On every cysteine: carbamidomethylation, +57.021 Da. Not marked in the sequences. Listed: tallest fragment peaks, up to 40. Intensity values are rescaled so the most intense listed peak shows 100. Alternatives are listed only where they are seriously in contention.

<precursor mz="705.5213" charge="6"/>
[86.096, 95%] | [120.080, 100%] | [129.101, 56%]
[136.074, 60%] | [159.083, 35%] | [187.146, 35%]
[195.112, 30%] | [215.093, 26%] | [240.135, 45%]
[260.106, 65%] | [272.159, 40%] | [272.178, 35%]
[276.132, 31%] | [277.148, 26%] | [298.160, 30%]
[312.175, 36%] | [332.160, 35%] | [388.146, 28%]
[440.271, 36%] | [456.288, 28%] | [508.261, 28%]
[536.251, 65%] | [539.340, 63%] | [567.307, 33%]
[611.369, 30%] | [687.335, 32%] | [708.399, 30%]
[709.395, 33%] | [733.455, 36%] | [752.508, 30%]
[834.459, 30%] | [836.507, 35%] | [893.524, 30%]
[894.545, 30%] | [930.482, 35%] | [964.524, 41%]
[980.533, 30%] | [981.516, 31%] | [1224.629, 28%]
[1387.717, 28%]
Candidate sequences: {"YSVWIGGSILASLSTFQQMWISKQEYDESGPSIVHRK": 0.55, "another sequence or form": 0.45}
Measured neutral mass: 4227.084 Da
Assignments:
[86.096, 95%] immonium L/I | [120.080, 100%] immonium F | [129.101, 56%] y1-H2O+
[136.074, 60%] immonium Y | [159.083, 35%] ? | [187.146, 35%] ?
[195.112, 30%] ? | [215.093, 26%] ? | [240.135, 45%] ?
[260.106, 65%] ? | [272.159, 40%] internal LAS | [272.178, 35%] ?
[276.132, 31%] ? | [277.148, 26%] ? | [298.160, 30%] ?
[312.175, 36%] ? | [332.160, 35%] b3-H2O+ | [388.146, 28%] ?
[440.271, 36%] y3+ | [456.288, 28%] ? | [508.261, 28%] ?
[536.251, 65%] b4+ | [539.340, 63%] y4+ | [567.307, 33%] ?
[611.369, 30%] ? | [687.335, 32%] ? | [708.399, 30%] ?
[709.395, 33%] ? | [733.455, 36%] ? | [752.508, 30%] ?
[834.459, 30%] ? | [836.507, 35%] y7+ | [893.524, 30%] y8+
[894.545, 30%] ? | [930.482, 35%] ? | [964.524, 41%] ?
[980.533, 30%] ? | [981.516, 31%] ? | [1224.629, 28%] y11+
[1387.717, 28%] ?

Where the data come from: Source species: Homo sapiens. The digestion used trypsin. The instrument used was TripleTOF 5600.